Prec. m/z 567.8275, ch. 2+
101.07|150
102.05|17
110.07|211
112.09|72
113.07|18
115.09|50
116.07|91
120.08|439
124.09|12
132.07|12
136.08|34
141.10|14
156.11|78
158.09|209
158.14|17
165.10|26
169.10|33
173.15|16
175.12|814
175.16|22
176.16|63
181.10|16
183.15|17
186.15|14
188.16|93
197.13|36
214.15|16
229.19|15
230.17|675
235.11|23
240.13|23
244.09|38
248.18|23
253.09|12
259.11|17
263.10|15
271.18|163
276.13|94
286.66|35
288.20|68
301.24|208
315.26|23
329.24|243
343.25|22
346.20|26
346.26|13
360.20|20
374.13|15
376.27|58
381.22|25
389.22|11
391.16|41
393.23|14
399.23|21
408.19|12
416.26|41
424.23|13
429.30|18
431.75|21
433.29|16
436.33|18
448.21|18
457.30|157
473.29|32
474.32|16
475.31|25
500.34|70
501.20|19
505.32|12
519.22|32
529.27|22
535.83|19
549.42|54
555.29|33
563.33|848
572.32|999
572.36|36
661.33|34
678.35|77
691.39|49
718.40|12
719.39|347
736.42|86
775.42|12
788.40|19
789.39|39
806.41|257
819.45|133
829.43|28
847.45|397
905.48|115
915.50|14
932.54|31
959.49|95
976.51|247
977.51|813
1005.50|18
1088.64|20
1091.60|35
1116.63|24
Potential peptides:
* [+229.1629]-VQDFQIR	high
Chemical formula: C48[13C]4H84N13[15N]O14
Monoisotopic mass: 1133.6396 Da
Matched intensity: 68%
Backbone bonds with an ion: 6 of 6
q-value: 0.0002
Protein match: C2 domain-containing protein (NEMVEDRAFT_v1g98802, A7RZG6)
Protein positions: 8-14
Interpreted peaks: {"immonium Q": 101.07, "immonium R-NH3": 112.09, "immonium F": 120.08, "y1-NH3": 158.09, "y1": 175.12, "cleaved tag": 230.17, "int DF-CO": 235.11, "int QD": 244.09, "int DF": 263.10, "y2-NH3": 271.18, "int FQ": 276.13, "y2": 288.20, "a1": 301.24, "b1": 329.24, "int FQI": 389.22, "int QDF": 391.16, "y3-NH3": 399.23, "y3": 416.26, "a2": 429.30, "b2": 457.30, "int QDFQ": 519.22, "b3-NH3": 555.29, "y4": 563.33, "b3": 572.32, "y5-NH3": 661.33, "y5": 678.35, "a4": 691.39, "b4": 719.39, "y6-H2O": 788.40, "y6-NH3": 789.39, "y6": 806.41, "a5": 819.45, "b5-H2O": 829.43, "b5": 847.45}

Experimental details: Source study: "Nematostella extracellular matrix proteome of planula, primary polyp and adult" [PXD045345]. The material is from Nematostella vectensis. Sample details: material: decellularized mesoglea (extracellular matrix). The protease here was trypsin. Instrument for these spectra: Q Exactive.